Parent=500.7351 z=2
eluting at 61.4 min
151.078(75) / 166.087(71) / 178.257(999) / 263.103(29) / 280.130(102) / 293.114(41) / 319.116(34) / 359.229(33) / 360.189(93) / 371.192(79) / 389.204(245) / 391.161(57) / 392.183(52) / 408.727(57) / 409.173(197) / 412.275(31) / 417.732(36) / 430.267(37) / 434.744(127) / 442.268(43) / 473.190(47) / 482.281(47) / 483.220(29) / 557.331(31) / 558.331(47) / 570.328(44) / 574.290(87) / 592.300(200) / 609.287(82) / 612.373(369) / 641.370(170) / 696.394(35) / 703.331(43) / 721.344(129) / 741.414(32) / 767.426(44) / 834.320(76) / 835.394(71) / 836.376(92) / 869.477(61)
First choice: YEVTVENF
Confidence: 0.99
PTMs: none | Precursor mass error: +0.7 ppm | Bonds covered: 5 of 7 | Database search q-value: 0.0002 | Organism: Homo sapiens | Measured neutral mass: 999.456 Da | Order not fixed by the main ion series: Y1-E2, T4-V5
Peak assignments:
166.087 y1
263.103 y2-NH3
280.130 y2
293.114 b2
391.161 y3-H2O
392.183 b3
409.173 y3
574.290 b5-H2O
592.300 b5
609.287 y5
703.331 b6-H2O
721.344 b6
835.394 b7

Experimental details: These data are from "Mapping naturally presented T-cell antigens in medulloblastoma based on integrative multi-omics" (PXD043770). Material from Homo sapiens was analysed. The sample: material: brain tumor tissue; clinical group: medulloblastoma; extract: HLA class I immunoprecipitation (W6/32). The samples were not digested with a protease. Setup: Orbitrap Fusion Lumos, CID.